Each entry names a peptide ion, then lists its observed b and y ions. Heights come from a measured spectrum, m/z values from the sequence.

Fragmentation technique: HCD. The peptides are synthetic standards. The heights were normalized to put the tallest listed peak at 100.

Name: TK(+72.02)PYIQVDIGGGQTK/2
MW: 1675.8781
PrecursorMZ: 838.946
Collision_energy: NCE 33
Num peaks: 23
147.113 2 y1
248.160 5 y2
302.171 47 b2
376.219 2 y3
399.224 3 b3
433.241 4 y4
490.262 10 y5
501.764 1 y10^2
547.283 33 y6
558.306 1 y11^2
562.287 2 b4
660.367 31 y7
675.371 1 b5
688.364 19 y13^2
715.370 1 b13^2
775.394 36 y8
788.422 1 y14^2
874.463 30 y9
1002.521 37 y10
1017.525 1 b8
1115.605 34 y11
1278.669 12 y12
1375.722 100 y13

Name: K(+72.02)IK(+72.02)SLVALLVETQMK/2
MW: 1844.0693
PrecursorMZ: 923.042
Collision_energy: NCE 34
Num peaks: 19
147.113 28 y1
278.153 28 y2
314.207 85 b2
406.212 21 y3
499.318 10 b8^2
507.260 58 y4
514.324 100 b3
601.356 21 b4
636.302 53 y5
735.371 52 y6
813.508 9 b6
848.455 47 y7
884.545 14 b7
961.539 48 y8
1032.576 91 y9
1131.644 76 y10
1244.728 37 y11
1331.760 65 y12
1531.876 54 y13

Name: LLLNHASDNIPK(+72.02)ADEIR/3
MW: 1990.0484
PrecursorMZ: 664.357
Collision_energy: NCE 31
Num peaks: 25
175.119 15 y1
209.126 2 y3^2
227.175 11 b2
288.203 24 y2
302.158 3 y5^2
340.259 1 b3
417.246 9 y3
432.732 1 b8^2
450.743 55 y7^2
489.754 2 b9^2
532.273 12 y4
591.361 4 b5
603.310 24 y5
662.398 5 b6
749.430 6 b7
769.384 3 y13^2
803.426 11 y6
852.434 1 b15^2
864.457 7 b8
900.479 100 y7
908.976 1 b16^2
978.500 39 b9
1013.563 11 y8
1091.584 7 b10
1188.637 1 b11

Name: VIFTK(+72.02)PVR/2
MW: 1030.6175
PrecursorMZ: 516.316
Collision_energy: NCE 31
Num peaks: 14
175.119 49 y1
213.160 35 b2
274.187 2 y2
331.200 1 b5^2
336.706 7 y5^2
360.228 1 b3
371.240 27 y3
410.240 18 y6^2
461.276 1 b4
571.356 13 y4
672.404 29 y5
819.472 100 y6
857.513 1 b7
932.556 6 y7

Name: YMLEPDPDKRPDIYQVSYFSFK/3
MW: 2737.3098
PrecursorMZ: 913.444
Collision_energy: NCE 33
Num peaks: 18
147.113 40 y1
294.181 16 y2
295.111 100 b2
381.213 24 y3
408.195 20 b3
528.282 16 y4
537.238 5 b4
671.827 15 b11^2
691.345 12 y5
729.340 6 b12^2
778.377 19 y6
877.445 7 y7
889.467 53 y14^2
995.507 64 y16^2
1101.547 49 y18^2
1166.068 8 y19^2
1168.567 6 y9
1493.731 9 y12

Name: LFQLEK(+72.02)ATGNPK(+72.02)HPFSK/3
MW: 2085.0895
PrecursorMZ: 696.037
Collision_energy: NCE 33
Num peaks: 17
147.113 56 y1
234.145 28 y2
261.160 51 b2
381.213 17 y3
389.218 15 b3
456.751 33 y7^2
478.266 100 y4
502.302 29 b4
542.283 13 y9^2
615.325 30 y5
628.325 19 y11^2
728.383 17 y12^2
849.446 22 y14^2
912.494 72 y7
1083.558 39 y9
1184.606 41 y10
1255.643 15 y11

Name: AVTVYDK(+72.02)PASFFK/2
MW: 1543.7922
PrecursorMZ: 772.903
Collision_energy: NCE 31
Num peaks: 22
147.113 82 y1
171.113 84 b2
272.160 90 b3
294.181 24 y2
371.229 27 b4
425.221 13 b7^2
441.250 25 y3
448.747 4 y7^2
528.282 35 y4
587.793 12 y9^2
599.319 24 y5
637.327 18 y10^2
649.319 1 b6
696.372 100 y6
849.435 6 b7
896.488 37 y7
1011.515 47 y8
1017.525 3 b9
1174.578 88 y9
1273.646 35 y10
1374.694 19 y11
1398.694 1 b12

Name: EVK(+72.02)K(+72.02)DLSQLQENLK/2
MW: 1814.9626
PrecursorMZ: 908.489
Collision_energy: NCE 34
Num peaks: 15
147.113 39 y1
229.118 12 b2
260.197 14 y2
374.240 26 y3
429.234 27 b3
503.282 33 y4
629.350 8 b4
631.341 42 y5
744.425 34 y6
794.433 7 y12^2
872.484 17 y7
959.516 74 y8
1072.600 35 y9
1187.627 100 y10
1387.743 66 y11